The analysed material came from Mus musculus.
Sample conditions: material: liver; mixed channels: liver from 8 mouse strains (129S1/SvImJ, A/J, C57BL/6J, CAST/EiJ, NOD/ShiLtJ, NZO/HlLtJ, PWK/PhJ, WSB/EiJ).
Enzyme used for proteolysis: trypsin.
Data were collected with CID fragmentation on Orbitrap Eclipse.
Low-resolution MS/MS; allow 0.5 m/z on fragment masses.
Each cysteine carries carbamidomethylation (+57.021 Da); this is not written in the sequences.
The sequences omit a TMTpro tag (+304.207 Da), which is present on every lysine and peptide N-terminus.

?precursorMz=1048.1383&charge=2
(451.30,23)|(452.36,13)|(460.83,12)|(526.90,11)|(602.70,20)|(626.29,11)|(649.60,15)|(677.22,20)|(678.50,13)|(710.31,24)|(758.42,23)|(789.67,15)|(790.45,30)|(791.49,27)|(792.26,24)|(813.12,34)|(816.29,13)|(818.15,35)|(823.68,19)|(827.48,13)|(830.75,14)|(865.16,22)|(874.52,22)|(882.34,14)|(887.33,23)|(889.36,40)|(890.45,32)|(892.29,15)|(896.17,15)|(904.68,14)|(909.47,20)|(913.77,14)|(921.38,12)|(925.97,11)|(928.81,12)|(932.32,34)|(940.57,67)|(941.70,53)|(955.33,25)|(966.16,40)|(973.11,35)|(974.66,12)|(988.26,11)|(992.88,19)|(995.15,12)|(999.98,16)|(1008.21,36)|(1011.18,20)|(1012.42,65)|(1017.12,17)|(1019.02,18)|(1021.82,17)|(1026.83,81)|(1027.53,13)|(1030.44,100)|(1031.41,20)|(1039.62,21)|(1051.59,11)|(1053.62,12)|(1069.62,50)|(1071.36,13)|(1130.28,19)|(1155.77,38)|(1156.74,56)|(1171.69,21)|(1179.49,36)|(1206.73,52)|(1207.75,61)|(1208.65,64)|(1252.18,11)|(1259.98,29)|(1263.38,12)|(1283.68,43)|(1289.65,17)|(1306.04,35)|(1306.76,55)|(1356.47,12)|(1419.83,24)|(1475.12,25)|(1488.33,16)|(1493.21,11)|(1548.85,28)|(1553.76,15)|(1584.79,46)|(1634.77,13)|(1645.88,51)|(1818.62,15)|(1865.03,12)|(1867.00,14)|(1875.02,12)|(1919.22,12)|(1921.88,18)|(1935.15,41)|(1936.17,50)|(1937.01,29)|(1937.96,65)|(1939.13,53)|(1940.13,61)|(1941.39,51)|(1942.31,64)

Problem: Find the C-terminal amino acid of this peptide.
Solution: K = lysine.

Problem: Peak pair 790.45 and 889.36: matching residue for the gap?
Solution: The distance between the peaks is 98.91, which fits the residue mass of valine (V), 99.07.

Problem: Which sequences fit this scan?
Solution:
#1 GVSEIVHEGKK - high, 99%

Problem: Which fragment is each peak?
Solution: 940.57 y3 | 1206.73 y5 | 1069.62 y4 | 889.36 b6 | 1155.77 b8 | 818.15 y9(2+) | 1306.04 y6 | 790.45 b5 | 451.30 y1 | 677.22 b4 | 1634.77 y9 | 1051.59 y4-18

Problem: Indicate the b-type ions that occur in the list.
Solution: b4, b5, b6 and b8.